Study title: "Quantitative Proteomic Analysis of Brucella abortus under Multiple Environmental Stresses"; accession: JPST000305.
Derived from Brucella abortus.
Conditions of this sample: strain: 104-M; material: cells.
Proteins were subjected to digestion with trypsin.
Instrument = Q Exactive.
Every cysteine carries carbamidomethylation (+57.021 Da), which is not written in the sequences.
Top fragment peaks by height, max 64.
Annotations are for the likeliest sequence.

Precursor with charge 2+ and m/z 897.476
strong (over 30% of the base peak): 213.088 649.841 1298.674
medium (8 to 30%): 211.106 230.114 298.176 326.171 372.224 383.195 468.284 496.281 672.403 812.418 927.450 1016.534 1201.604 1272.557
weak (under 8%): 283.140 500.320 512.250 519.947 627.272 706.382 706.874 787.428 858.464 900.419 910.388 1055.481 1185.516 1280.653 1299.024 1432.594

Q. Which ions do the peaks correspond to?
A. 213.088 int(PD); 230.114 int(SAA); 283.140 int(PGQ); 326.171 int(LPD); 372.224 y4; 383.195 b4; 468.284 a5; 496.281 b5; 500.320 y5; 512.250 int(PGQSAA); 649.841 y14++; 672.403 y7; 706.382 y15++; 787.428 y8; 812.418 y17++; 858.464 y9; 1016.534 y11; 1201.604 y13; 1280.653 y14-H2O; 1298.674 y14

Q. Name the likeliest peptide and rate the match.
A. GLPDIPGQSAADATKPAGK
Confidence in the match: very high, 99%

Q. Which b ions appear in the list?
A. b4 and b5.

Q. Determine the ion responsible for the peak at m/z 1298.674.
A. You are looking at y14 at m/z 1298.674, which corresponds to the last 14 residues (PGQSAADATKPAGK), charge 1+.

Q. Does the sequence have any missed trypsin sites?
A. There are none.

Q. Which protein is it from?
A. TPR domain protein (BruAb1_0425, Q57EW3), residues 573 to 591.